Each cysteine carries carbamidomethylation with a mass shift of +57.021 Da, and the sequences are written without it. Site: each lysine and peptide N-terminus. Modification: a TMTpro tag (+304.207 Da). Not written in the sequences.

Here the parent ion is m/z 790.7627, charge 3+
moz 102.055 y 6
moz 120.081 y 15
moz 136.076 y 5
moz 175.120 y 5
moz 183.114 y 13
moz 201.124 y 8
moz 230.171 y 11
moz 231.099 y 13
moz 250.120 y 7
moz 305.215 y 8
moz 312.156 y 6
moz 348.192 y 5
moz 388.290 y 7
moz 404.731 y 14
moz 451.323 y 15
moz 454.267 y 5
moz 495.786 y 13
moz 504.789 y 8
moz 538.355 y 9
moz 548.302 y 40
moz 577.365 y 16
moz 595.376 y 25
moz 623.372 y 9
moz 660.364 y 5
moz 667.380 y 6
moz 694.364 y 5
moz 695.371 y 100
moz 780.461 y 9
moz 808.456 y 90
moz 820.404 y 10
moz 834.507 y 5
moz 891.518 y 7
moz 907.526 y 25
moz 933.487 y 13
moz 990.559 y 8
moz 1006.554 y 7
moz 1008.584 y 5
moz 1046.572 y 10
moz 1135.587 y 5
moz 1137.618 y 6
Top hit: GEFGLERYETGTFQK (0.60); alternatively another sequence or form (0.40)
Neutral mass: 2369.266 Da
Fragment ions: 102.055 = imm. E | 120.081 = imm. F | 136.076 = imm. Y | 305.215 = cleaved tag | 451.323 = y1 | 695.371 = b4 | 780.461 = a5 | 808.456 = b5

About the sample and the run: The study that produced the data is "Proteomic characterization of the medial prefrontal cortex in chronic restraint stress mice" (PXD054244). Taxon: Mus musculus. Enzyme: trypsin. Measurements were performed with Orbitrap Fusion Lumos as the instrument.